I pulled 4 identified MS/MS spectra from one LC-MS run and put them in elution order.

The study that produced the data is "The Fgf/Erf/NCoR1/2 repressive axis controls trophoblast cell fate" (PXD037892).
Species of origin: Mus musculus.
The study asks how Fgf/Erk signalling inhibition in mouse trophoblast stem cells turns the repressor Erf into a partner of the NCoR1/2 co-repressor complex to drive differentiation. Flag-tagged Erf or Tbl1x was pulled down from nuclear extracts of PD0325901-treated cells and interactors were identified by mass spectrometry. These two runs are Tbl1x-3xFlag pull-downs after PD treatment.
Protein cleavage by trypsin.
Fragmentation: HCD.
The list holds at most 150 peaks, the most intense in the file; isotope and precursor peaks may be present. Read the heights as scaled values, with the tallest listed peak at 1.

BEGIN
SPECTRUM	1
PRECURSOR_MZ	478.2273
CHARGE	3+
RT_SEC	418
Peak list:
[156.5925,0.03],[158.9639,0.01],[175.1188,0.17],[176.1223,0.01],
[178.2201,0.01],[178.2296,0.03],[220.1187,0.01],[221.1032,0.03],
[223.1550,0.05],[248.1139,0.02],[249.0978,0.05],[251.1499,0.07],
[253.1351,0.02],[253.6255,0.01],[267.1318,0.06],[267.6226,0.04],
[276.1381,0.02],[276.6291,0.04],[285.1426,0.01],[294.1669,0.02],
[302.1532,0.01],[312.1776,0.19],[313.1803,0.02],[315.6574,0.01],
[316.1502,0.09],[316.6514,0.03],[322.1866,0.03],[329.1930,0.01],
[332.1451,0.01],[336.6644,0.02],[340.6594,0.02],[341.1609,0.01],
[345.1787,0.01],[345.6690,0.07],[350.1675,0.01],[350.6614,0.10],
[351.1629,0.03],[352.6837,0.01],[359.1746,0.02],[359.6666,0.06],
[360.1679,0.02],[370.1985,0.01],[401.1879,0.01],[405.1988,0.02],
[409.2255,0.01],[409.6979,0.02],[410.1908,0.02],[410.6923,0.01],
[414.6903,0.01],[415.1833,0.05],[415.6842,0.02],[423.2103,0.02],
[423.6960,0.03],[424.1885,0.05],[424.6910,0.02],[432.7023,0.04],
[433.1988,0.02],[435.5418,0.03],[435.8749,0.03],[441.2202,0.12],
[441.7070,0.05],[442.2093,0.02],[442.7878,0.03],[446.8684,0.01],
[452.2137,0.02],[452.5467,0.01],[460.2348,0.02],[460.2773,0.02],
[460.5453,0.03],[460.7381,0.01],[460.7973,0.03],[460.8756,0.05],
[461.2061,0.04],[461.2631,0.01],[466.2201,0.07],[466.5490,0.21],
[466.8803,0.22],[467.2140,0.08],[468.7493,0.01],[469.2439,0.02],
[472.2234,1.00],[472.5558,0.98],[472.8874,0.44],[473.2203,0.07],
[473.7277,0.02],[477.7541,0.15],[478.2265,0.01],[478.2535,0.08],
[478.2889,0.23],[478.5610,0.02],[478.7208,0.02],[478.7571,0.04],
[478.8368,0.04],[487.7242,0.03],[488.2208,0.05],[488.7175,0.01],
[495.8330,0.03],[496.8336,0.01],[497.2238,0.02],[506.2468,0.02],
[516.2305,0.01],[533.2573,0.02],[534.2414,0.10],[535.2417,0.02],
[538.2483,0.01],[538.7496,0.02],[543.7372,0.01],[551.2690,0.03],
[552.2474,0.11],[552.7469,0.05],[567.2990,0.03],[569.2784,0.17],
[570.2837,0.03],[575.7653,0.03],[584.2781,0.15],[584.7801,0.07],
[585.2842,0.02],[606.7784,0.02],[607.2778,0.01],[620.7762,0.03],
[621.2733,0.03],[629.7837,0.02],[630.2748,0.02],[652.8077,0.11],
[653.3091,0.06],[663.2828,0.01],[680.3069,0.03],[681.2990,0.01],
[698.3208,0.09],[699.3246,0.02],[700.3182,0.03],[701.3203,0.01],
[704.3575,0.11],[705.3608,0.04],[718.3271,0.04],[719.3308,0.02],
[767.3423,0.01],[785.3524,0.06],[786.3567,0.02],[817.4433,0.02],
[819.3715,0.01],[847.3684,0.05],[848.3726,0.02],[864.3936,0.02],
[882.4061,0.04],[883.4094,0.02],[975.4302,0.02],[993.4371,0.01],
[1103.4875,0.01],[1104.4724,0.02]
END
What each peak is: 175.1188 y1+; 312.1776 y2+; 156.5925 y2++; 441.2202 y3+; 569.2784 y4+; 285.1426 y4++; 698.3208 y5+; 785.3524 y6+; 882.4061 y7+; 441.7070 y7++; 584.2781 y9++; 652.8077 y10++; 435.5418 y10+++; 551.2690 b4+; 276.1381 b4++; 864.3936 b7+; 432.7023 b7++; 629.7837 b10++; 294.1669 y2-H2O+; 423.2103 y3-H2O+; 552.2474 y4-NH3+; 276.6291 y4-NH3++; 680.3069 y5-H2O+; 681.2990 y5-NH3+; 340.6594 y5-H2O++; 767.3423 y6-H2O+; 993.4371 y8-H2O+; 497.2238 y8-H2O++; 575.7653 y9-NH3++; 248.1139 b2-H2O+; 249.0978 b2-NH3+; 405.1988 b3-NH3+; 533.2573 b4-H2O+; 534.2414 b4-NH3+; 267.1318 b4-H2O++; 267.6226 b4-NH3++; 315.6574 b5-H2O++; 316.1502 b5-NH3++; 718.3271 b6-NH3+; 359.1746 b6-H2O++; 359.6666 b6-NH3++; 847.3684 b7-NH3+; 423.6960 b7-H2O++; 975.4302 b8-NH3+; 487.7242 b8-H2O++; 488.2208 b8-NH3++; 1103.4875 b9-H2O+; 1104.4724 b9-NH3+; 620.7762 b10-H2O++; 472.2234 p-H2O+++; 478.2265 p+++; 176.1223 y1+ isotope; 313.1803 y2+ isotope; 316.6514 b5-NH3++ isotope; 341.1609 y5-H2O++ isotope; 360.1679 b6-NH3++ isotope; 435.8749 y10+++ isotope; 442.2093 y7++ isotope; 472.5558 p-H2O+++ isotope; 472.8874 p-H2O+++ 2nd isotope; 473.2203 p-H2O+++ 3rd isotope; 478.5610 p+++ isotope; 535.2417 b4-NH3+ isotope; 570.2837 y4+ isotope; 584.7801 y9++ isotope; 585.2842 y9++ 2nd isotope; 621.2733 b10-H2O++ isotope; 653.3091 y10++ isotope; 699.3246 y5+ isotope; 719.3308 b6-NH3+ isotope; 786.3567 y6+ isotope; 848.3726 b7-NH3+ isotope; 883.4094 y7+ isotope
Candidate: QHREPSEQEHR
ID confidence: 99%
Molecular formula: C57H89N23O21
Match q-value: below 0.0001
Residues whose order the peaks leave open: R3-E4
Probable co-eluting peptide: HLHTHGPR/2 at m/z 477.76, with 251.1499 b2+; 329.1930 y3+; 567.2990 y5+; 704.3575 y6+; 817.4433 y7+

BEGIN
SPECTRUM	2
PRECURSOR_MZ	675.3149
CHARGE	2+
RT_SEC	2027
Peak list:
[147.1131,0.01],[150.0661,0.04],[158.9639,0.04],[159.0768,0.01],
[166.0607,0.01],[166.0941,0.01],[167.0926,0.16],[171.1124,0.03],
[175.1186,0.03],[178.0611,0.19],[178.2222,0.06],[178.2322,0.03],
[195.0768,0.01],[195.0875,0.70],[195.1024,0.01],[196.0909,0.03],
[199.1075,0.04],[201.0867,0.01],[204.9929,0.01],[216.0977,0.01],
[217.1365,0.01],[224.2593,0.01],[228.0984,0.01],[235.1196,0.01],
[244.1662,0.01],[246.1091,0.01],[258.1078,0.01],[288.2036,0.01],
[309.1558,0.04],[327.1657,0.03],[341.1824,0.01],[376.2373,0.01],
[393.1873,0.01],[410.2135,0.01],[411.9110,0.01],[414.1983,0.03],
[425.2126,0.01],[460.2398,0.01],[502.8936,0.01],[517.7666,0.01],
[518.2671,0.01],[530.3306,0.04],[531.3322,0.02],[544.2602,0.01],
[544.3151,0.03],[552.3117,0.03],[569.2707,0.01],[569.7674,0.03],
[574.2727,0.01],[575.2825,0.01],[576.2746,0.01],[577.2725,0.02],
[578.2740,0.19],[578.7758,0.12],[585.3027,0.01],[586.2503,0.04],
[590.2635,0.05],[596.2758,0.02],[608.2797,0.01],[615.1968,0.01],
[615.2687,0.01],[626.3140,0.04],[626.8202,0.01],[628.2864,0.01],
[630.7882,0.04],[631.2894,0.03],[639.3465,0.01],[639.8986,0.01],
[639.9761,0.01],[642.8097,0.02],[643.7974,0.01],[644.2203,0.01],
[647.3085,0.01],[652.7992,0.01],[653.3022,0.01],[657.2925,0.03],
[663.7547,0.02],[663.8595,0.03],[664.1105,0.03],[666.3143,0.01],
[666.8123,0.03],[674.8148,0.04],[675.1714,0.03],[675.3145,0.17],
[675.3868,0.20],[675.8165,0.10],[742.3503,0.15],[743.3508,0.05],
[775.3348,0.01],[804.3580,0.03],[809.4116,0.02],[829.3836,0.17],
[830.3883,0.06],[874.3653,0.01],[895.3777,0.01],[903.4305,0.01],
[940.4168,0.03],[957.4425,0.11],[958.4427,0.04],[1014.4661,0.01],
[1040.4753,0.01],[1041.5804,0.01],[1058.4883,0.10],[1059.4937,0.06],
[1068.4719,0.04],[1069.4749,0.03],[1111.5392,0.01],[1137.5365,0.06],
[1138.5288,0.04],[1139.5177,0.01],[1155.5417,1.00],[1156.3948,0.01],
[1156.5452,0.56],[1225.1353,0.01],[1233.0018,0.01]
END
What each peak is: 175.1186 y1+; 425.2126 y3+; 742.3503 y6+; 829.3836 y7+; 957.4425 y8+; 1058.4883 y9+; 1155.5417 y10+; 578.2740 y10++; 195.0875 b2+; 393.1873 b4+; 608.2797 b6+; 940.4168 y8-NH3+; 1040.4753 y9-H2O+; 1137.5365 y10-H2O+; 569.2707 y10-H2O++; 590.2635 b6-H2O+; 167.0926 a2+; 666.3143 p-H2O++; 675.3145 p++; 171.1124 internal PT-CO; 199.1075 internal PT; 216.0977 internal QS; 235.1196 internal HP; 309.1558 internal PTQ-H2O; 327.1657 internal PTQ; 414.1983 internal PTQS; 196.0909 b2+ isotope; 578.7758 y10++ isotope; 675.8165 p++ isotope; 743.3508 y6+ isotope; 830.3883 y7+ isotope; 958.4427 y8+ isotope; 1059.4937 y9+ isotope; 1156.5452 y10+ isotope
Candidate: GHPTQSPGYSYR
ID confidence: 99%
Molecular formula: C59H84N18O19
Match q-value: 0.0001
Residues whose order the peaks leave open: G1-H2, P7-Y9, S10-Y11

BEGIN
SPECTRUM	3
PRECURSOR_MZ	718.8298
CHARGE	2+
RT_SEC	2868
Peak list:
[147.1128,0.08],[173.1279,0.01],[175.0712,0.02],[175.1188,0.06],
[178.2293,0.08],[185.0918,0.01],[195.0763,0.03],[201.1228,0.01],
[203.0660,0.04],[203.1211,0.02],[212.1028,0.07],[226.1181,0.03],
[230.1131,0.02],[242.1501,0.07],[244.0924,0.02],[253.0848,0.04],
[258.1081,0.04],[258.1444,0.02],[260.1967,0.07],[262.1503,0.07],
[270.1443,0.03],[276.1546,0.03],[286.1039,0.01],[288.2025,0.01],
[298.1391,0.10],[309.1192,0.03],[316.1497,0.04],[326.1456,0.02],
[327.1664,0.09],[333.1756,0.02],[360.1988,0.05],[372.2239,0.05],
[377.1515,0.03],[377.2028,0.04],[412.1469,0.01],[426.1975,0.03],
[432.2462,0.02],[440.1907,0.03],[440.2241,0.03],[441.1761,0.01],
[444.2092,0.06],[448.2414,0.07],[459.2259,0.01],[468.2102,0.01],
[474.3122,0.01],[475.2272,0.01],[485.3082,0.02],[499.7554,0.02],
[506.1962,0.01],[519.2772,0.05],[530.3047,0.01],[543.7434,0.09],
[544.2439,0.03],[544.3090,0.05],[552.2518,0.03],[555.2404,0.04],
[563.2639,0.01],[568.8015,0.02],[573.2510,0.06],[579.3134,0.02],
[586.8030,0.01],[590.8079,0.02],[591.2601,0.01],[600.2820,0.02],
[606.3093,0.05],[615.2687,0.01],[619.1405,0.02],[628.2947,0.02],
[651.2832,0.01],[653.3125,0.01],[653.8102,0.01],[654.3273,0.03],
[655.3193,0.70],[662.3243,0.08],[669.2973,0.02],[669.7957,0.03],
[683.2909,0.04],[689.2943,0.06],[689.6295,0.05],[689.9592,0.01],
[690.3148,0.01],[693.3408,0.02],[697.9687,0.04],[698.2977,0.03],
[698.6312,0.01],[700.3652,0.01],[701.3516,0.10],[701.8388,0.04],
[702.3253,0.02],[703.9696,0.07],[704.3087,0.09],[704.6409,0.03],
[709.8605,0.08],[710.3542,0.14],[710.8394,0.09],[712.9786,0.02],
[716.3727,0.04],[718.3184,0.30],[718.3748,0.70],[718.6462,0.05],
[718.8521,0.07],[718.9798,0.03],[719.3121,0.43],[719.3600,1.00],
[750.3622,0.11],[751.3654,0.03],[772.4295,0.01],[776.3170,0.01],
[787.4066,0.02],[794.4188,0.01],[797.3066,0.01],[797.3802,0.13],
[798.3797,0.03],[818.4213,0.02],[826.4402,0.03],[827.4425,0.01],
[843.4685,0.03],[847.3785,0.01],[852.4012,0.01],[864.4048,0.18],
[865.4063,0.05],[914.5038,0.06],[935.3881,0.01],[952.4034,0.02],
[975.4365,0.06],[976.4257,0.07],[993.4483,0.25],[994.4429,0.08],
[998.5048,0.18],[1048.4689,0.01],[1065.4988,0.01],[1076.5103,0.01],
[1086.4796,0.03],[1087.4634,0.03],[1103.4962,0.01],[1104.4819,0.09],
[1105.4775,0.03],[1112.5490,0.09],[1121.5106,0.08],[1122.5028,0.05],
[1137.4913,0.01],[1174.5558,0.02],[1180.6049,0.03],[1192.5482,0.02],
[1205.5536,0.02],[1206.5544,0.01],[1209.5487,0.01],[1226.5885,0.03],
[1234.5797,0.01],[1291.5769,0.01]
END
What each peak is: 147.1128 y1+; 260.1967 y2+; 432.2462 y4+; 519.2772 y5+; 606.3093 y6+; 693.3408 y7+; 750.3622 y8+; 864.4048 y9+; 993.4483 y10+; 1121.5106 y11+; 1234.5797 y12+; 203.0660 b2+; 316.1497 b3+; 444.2092 b4+; 573.2510 b5+; 847.3785 y9-NH3+; 975.4365 y10-H2O+; 976.4257 y10-NH3+; 1103.4962 y11-H2O+; 1104.4819 y11-NH3+; 552.2518 y11-H2O++; 298.1391 b3-H2O+; 426.1975 b4-H2O+; 555.2404 b5-H2O+; 175.0712 a2+; 751.3654 y8+ isotope; 865.4063 y9+ isotope; 994.4429 y10+ isotope; 1105.4775 y11-NH3+ isotope
Candidate: DSLQENGSSSGDLK
ID confidence: 99%
Molecular formula: C56H93N17O27
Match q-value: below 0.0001
Residues whose order the peaks leave open: D1-S2, G11-D12

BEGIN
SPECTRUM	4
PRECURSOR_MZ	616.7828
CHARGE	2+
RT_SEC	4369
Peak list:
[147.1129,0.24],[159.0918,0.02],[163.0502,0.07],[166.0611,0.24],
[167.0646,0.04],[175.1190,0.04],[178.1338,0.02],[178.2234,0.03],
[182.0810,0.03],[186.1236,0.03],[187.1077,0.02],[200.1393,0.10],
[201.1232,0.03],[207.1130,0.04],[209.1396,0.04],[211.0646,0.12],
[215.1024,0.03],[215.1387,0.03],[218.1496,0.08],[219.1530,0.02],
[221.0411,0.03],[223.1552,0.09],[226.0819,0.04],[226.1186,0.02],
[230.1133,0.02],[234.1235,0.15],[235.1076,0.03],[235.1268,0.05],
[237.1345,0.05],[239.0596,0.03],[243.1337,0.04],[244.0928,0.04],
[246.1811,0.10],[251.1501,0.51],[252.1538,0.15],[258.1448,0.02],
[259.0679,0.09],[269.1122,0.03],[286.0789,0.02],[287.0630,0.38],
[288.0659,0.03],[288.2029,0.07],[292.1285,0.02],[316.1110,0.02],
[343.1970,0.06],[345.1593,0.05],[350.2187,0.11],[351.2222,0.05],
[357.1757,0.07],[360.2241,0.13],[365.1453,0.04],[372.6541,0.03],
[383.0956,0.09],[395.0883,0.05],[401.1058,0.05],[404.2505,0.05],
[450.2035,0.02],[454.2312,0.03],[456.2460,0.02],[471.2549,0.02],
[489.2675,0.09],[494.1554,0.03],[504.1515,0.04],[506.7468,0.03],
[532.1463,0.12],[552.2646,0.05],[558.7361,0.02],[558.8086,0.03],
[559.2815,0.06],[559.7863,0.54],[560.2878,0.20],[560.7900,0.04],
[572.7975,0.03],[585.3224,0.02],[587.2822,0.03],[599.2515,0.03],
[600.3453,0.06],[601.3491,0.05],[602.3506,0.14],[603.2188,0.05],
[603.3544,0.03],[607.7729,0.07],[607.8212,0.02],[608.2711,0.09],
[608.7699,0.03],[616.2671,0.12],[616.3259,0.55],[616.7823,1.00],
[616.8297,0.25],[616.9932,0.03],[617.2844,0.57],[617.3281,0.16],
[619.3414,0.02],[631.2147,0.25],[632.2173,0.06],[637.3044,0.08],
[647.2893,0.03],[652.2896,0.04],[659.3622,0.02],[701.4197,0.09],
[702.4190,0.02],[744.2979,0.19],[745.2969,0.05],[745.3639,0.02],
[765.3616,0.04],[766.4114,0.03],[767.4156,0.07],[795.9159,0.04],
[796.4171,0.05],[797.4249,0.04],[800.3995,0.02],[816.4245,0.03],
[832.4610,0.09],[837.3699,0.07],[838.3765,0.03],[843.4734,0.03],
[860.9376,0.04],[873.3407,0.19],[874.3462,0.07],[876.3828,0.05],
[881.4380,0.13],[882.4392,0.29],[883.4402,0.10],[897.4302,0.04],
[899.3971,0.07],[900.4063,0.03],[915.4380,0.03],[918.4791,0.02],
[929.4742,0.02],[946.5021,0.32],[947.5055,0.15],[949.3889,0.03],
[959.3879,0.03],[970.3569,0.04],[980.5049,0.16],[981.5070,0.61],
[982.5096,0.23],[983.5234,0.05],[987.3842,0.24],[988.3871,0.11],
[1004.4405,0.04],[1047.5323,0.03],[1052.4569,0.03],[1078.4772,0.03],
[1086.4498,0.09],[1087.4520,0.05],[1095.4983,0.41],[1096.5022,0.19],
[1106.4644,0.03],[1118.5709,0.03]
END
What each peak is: 147.1129 y1+; 246.1811 y2+; 360.2241 y3+; 489.2675 y4+; 602.3506 y5+; 701.4197 y6+; 832.4610 y7+; 946.5021 y8+; 1095.4983 y9+; 287.0630 b2+; 401.1058 b3+; 532.1463 b4+; 631.2147 b5+; 316.1110 b5++; 744.2979 b6+; 372.6541 b6++; 873.3407 b7+; 987.3842 b8+; 1086.4498 b9+; 343.1970 y3-NH3+; 471.2549 y4-H2O+; 585.3224 y5-NH3+; 929.4742 y8-NH3+; 1078.4772 y9-NH3+; 383.0956 b3-H2O+; 970.3569 b8-NH3+; 259.0679 a2+; 504.1515 a4+; 603.2188 a5+; 959.3879 a8+; 607.7729 p-H2O++; 608.2711 p-NH3++; 616.7823 p++; 345.1593 internal NMV; 357.1757 internal LEN; 395.0883 internal C[Methylthio]NM; 456.2460 internal VLEN; 494.1554 internal C[Methylthio]NMV; 288.0659 b2+ isotope; 603.3544 y5+ isotope; 608.7699 p-NH3++ isotope; 617.2844 p++ isotope; 632.2173 b5+ isotope; 702.4190 y6+ isotope; 745.2969 b6+ isotope; 874.3462 b7+ isotope; 947.5055 y8+ isotope; 988.3871 b8+ isotope; 1087.4520 b9+ isotope; 1096.5022 y9+ isotope
Candidate: HC[Methylthio]NMVLENVK
ID confidence: 99%
Molecular formula: C50H85N15O15S3
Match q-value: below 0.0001
Residues whose order the peaks leave open: none